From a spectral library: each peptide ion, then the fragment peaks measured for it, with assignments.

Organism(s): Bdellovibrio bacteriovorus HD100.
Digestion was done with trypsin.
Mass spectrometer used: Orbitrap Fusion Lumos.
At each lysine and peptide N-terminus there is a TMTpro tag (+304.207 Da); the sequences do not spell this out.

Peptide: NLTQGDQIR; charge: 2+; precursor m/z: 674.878
175.119 13 y1
226.819 7
230.170 3
233.180 1
271.177 3 y2-NH3
288.203 2 y2
301.114 4 int. QGD
305.214 4 intact tag
308.193 3
317.199 1
372.222 2
381.226 3
391.263 1 a1
398.252 3 y3-H2O
399.235 3 y3-NH3
409.739 2
412.147 1
416.262 48 y3
419.258 13 b1
426.247 1
451.319 1
458.247 2
496.249 1
504.349 3 a2
513.273 1 y4-H2O
514.262 3 y4-NH3
531.288 2 y4
532.342 13 b2
565.361 1
571.283 1 y5-NH3
588.309 5 y5
589.361 1
633.390 11 b3
642.883 4
652.867 3
665.870 5 prec-H2O²⁺
666.366 11 prec-NH3²⁺
699.343 3 y6-NH3
716.370 4 y6
761.450 6 b4
799.404 1 y7-H2O
817.417 8 y7
818.466 3 b5
916.474 2 b6-NH3
930.500 9 y8
933.496 17 b6
950.524 1
1014.512 1
1027.516 3
1033.556 1 a7
1044.541 6
1061.556 10 b7
1098.555 2
1119.589 7
1170.589 12
1187.614 70
1188.614 100
1191.624 75
1193.633 51
1216.608 4
1217.612 7
1219.621 5
1221.633 3
1222.628 4
ID confidence: firm

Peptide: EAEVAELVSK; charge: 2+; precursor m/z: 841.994
226.822 100
230.170 12
262.887 5
268.165 10
280.201 6
305.215 6 intact tag
308.196 12
323.225 7
360.756 9
365.217 48
383.458 5
388.287 10
432.731 7
436.291 17
451.320 31 y1
464.284 27
521.308 15
538.350 17 y2
568.831 8
569.027 10
592.347 8
597.058 8
625.724 8
634.336 16 b3
637.420 17 y3
649.072 16
649.408 10
687.102 7
720.508 12
732.918 9
733.404 13 b4
745.430 6
750.502 8 y4
765.106 7
804.445 12 b5
830.486 28
846.447 6
853.041 8
864.469 8
933.484 20 b6
950.579 12 y6
973.600 7
1022.047 9
1031.071 6
1046.571 17 b7
1049.658 9 y7
1136.663 10
1145.640 14 b8
1184.124 7
1251.685 16
1364.766 17
1463.856 9
1504.836 7
1521.835 23
1523.924 12
1525.857 18
1527.824 7
1659.961 16
ID confidence: firm

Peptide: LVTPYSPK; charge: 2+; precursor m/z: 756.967
226.822 49
230.170 31
232.177 6
233.179 17
292.141 10
303.163 11
304.231 7
305.213 52 intact tag
323.224 48
339.184 6
358.214 11
372.211 8
390.303 25 a1
396.195 7
418.298 75 b1
424.287 32
451.319 40 y1
452.282 88
452.739 11
457.264 11
481.249 19
517.366 56 b2
534.285 13
548.371 100 y2
548.422 7
550.390 11
574.386 7
605.321 14
606.359 12
618.412 67 b3
635.405 40 y3
651.437 15
676.360 12
706.931 12
743.414 26
763.979 12
791.382 51
830.477 6
830.978 9
831.994 6
832.496 11
850.534 7 a5
856.499 10
859.992 7
878.531 15 b5
895.516 89 y5
909.040 49
961.501 6
962.491 8
965.558 28 b6
984.567 6
996.563 28 y6
1054.119 13
1054.612 25
1056.614 30
1095.640 14 y7
1251.740 6
1257.757 6
1283.777 6
1351.802 19
1352.794 42
1355.801 18
1357.818 16
1412.864 8
ID confidence: firm